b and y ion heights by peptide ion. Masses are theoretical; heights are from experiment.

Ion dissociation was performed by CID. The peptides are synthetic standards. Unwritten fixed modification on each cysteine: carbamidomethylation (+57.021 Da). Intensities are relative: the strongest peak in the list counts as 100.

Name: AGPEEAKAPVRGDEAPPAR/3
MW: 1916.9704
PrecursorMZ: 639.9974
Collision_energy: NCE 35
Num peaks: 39
226.1186 2 b3
246.1561 1 y2
256.1530 2 y5^2
342.1716 3 b7^2
343.2088 2 y3
355.1612 6 b4
377.6901 2 b8^2
378.1878 1 y7^2
426.2165 3 b9^2
440.2616 36 y4
484.2038 8 b5
511.2987 21 y5
534.2833 3 y10^2
553.8013 24 b11^2
555.2409 12 b6
582.3120 10 b12^2
582.8096 46 y11^2
618.3282 100 y12^2
682.3757 61 y13^2
683.3359 14 b7
704.3468 14 b14^2
717.8942 86 y14^2
739.8654 7 b15^2
754.3730 12 b8
755.3682 4 y7
782.4155 67 y15^2
788.3917 3 b16^2
812.3897 7 y8
846.9368 26 y16^2
851.4258 3 b9
895.4632 12 y17^2
950.4942 2 b10
968.4908 1 y9
1067.5592 1 y10
1106.5953 2 b11
1164.6119 1 y11
1278.6437 1 b13
1407.6863 1 b14
1478.7234 1 b15

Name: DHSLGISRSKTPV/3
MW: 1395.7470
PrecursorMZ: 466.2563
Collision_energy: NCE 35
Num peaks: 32
215.1390 33 y2
227.1082 1 b4^2
253.0931 45 b2
266.1605 1 y5^2
312.1610 1 b6^2
316.1867 7 y3
340.1252 4 b3
344.2110 1 y6^2
387.7271 2 y7^2
433.7276 16 b8^2
444.2691 2 y8^2
444.2816 2 y4
453.2092 2 b4
472.7798 6 y9^2
510.2307 2 b5
529.3218 15 y10^2
531.3137 2 y5
541.2911 32 b10^2
572.8379 100 y11^2
591.8149 16 b11^2
623.3148 2 b6
640.3413 8 b12^2
641.3673 4 y12^2
687.4148 1 y6
710.3468 1 b7
774.4468 2 y7
866.4479 1 b8
887.5309 1 y8
944.5524 1 y9
953.4799 1 b9
1081.5748 1 b10
1182.6226 1 b11

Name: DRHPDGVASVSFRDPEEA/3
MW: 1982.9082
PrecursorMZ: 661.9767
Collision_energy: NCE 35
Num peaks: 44
205.1008 1 b3^2
219.0975 4 y2
272.1353 2 b2
311.1406 5 b5^2
339.6513 4 b6^2
348.1401 3 y3
389.1855 19 b7^2
409.1942 6 b3
424.7041 27 b8^2
432.1983 3 y7^2
445.1929 19 y4
468.2201 30 b9^2
506.2470 4 b4
517.7543 41 b10^2
525.2485 11 y9^2
560.2198 22 y5
561.2703 62 b11^2
604.2831 39 y11^2
621.2739 13 b5
634.8046 40 b12^2
678.2954 5 b6
682.3281 3 y13^2
712.8551 36 b13^2
716.3210 19 y6
739.8416 3 y14^2
770.3686 68 b14^2
777.3638 12 b7
788.3679 11 y15^2
818.8950 11 b15^2
848.4009 17 b8
856.8973 4 y16^2
863.3893 31 y7
883.4163 100 b16^2
934.9479 4 y17^2
935.4330 4 b9
947.9376 22 b17^2
950.4214 66 y8
1034.5013 5 b10
1049.4899 13 y9
1121.5334 4 b11
1136.5219 12 y10
1207.5590 4 y11
1363.6488 1 y13
1424.7029 1 b13

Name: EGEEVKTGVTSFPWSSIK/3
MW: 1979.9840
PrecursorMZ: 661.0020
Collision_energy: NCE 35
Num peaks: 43
187.0713 1 b2
260.1969 1 y2
316.1139 1 b3
347.2289 1 y3
359.2001 20 y6^2
387.1874 1 b7^2
432.7343 6 y7^2
434.2609 2 y4
445.1565 1 b4
465.2324 1 b9^2
476.2504 2 y8^2
515.7562 2 b10^2
526.7742 14 y9^2
544.2249 6 b5
559.2722 4 b11^2
576.3084 1 y10^2
604.8192 1 y11^2
620.3402 5 y5
632.8064 14 b12^2
655.3430 1 y12^2
672.3199 1 b6
681.3328 1 b13^2
717.3930 100 y6
719.3904 14 y13^2
768.9247 5 y14^2
773.3676 1 b7
774.3724 1 b14^2
817.8885 1 b15^2
830.3890 1 b8
833.4460 6 y15^2
861.4045 1 b16^2
864.4614 15 y7
897.9673 3 y16^2
917.9465 1 b17^2
926.4780 1 y17^2
929.4575 4 b9
951.4935 10 y8
1030.5051 1 b10
1052.5411 5 y9
1117.5371 2 b11
1151.6095 1 y10
1264.6056 2 b12
1309.6787 1 y12

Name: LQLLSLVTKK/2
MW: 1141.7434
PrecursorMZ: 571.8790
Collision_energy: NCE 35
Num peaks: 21
242.1499 41 b2
275.2078 2 y2
338.2236 2 y6^2
355.2340 24 b3
376.2554 8 y3
394.7657 1 y7^2
451.3077 10 y8^2
468.3181 4 b4
475.3239 6 y4
498.8262 1 b9^2
515.3370 18 y9^2
555.3501 12 b5
588.4079 7 y5
668.4341 2 b6
675.4399 38 y6
767.5026 3 b7
788.5240 46 y7
868.5502 2 b8
901.6081 100 y8
996.6452 3 b9
1029.6666 1 y9

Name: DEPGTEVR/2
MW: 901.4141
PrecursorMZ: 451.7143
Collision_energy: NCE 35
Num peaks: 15
175.1190 1 y1
245.0768 20 b2
274.1874 1 y2
281.1532 1 y5^2
329.6796 100 y6^2
342.1296 1 b3
394.2009 1 y7^2
399.1510 1 b4
403.2299 1 y3
500.1987 1 b5
504.2776 1 y4
561.2991 2 y5
629.2413 1 b6
658.3519 40 y6
728.3098 1 b7